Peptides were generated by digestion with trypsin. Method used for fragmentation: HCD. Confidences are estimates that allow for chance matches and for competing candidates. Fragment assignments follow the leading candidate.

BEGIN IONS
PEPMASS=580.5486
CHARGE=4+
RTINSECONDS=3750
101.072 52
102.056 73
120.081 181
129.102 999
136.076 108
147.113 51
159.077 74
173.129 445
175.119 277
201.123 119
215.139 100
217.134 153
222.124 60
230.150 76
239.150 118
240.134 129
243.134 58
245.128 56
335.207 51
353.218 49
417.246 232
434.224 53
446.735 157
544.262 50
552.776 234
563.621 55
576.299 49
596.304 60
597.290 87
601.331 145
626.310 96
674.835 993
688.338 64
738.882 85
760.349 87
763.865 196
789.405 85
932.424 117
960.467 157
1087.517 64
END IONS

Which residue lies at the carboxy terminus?
R = arginine.

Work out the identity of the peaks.
175.119 y1 +R, 417.246 y3 +LE, 446.735 y7++, 552.776 y9++ +PD, 626.310 y10++ +F, 674.835 y11++ +P, 738.882 y12++ +K, 789.405 y13++ +T, 688.338 y17+++, 1087.517 y9-NH3, 544.262 y9-NH3++, 239.150 b2-H2O, 240.134 b2-NH3, 120.081 b2-H2O++, 353.218 b3-NH3, 596.304 b5-H2O, 597.290 b5-NH3, 101.072 a1, 215.139 int. LE-CO, 217.134 int. PF-CO, 230.150 int. TK, 243.134 int. LE, 245.128 int. PF, 102.056 Imm-E

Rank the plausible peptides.
1. QKLEDQTKPFPDRFGDLER 99%

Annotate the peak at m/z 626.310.
At m/z 626.310 the ion is y10++, which denotes the last 10 residues (FPDRFGDLER), charge 2+.

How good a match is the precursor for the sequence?
m/z (calc) = 580.5487; error = -0.1 ppm.

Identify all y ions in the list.
y1, y3, y7, y9, y10, y11, y12, y13 and y17.